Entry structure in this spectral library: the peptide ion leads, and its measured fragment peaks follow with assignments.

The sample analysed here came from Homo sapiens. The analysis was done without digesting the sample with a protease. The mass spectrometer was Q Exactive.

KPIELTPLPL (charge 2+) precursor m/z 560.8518
120.077,15.7
129.102,5.1
132.102,3.4 = y1
133.086,6.3
136.076,4.5
155.070,2.7
165.102,6.4
166.053,9.8
166.086,3.2
177.112,2.6
183.149,7.0
185.091,2.5
211.144,5.6 = y2-H2O
213.123,10.8
229.154,100.0 = y2
239.148,2.0
253.093,5.8
283.145,5.6
329.116,8.4
339.239,3.5 = b3
352.161,2.7
387.084,13.3
390.240,2.0 = b7²⁺
453.271,1.9 = int. PIEL
499.286,3.3
536.307,2.1
543.300,9.2
548.793,2.0
554.317,4.4 = int. PIELT
567.361,2.0
581.368,4.2 = b5
617.340,2.2
664.404,9.6 = b6-H2O
680.444,9.4
682.411,23.9 = b6
686.440,1.8
696.372,3.6
711.388,2.4
714.431,4.6
746.454,1.9
750.477,3.5
764.458,2.1 = y7-H2O
765.537,2.0
779.467,5.0 = b7
793.535,2.0
811.397,8.3
824.470,5.1
843.509,12.4
847.500,6.5
848.514,4.9
857.527,2.6
864.551,16.7 = a8
874.543,14.7 = b8-H2O
876.471,6.5
892.549,90.4 = b8
894.544,2.8
911.503,27.5
921.487,2.1
928.590,2.3
944.561,16.8
956.604,4.7
972.563,2.5
1008.552,48.3
1091.563,2.8
Confidence: confident, 99%

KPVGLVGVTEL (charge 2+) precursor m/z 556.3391
120.079,26.7
129.102,17.2
132.102,44.7 = y1
136.076,8.2
157.097,6.5
166.086,12.9
169.134,6.1
183.150,6.1
185.092,6.5
185.164,5.7
197.129,12.4
201.123,5.9
203.102,13.1
207.112,8.5
229.155,11.0
231.097,20.0
240.134,7.0
243.134,43.3 = y2-H2O
245.186,19.8
253.118,16.2
325.223,6.2 = b3
359.703,7.3
362.194,9.0 = y3
420.757,6.1
426.275,6.5 = b9²⁺
466.303,7.4 = int. PVGLV
476.737,6.5
489.753,6.4
495.327,11.4 = b5
507.801,6.2
525.262,5.7
573.305,6.0
576.289,6.8
594.397,24.2 = b6
620.350,14.7
633.318,8.9
635.385,10.0
651.425,33.1 = b7
656.348,5.9
660.326,6.1
718.379,11.1
723.444,6.1
739.374,7.0
746.394,16.5
750.489,48.1 = b8
763.474,6.0
767.362,34.9
779.500,8.3
824.386,7.3
833.528,24.2 = b9-H2O
838.432,21.2
851.540,38.9 = b9
852.383,21.6
859.476,6.2
866.429,62.9
868.457,9.2
878.504,10.3
933.362,7.0
951.529,7.8
953.479,37.9
979.526,8.6
980.598,24.0
981.581,8.6
1111.642,100.0
Confidence: confident, 99%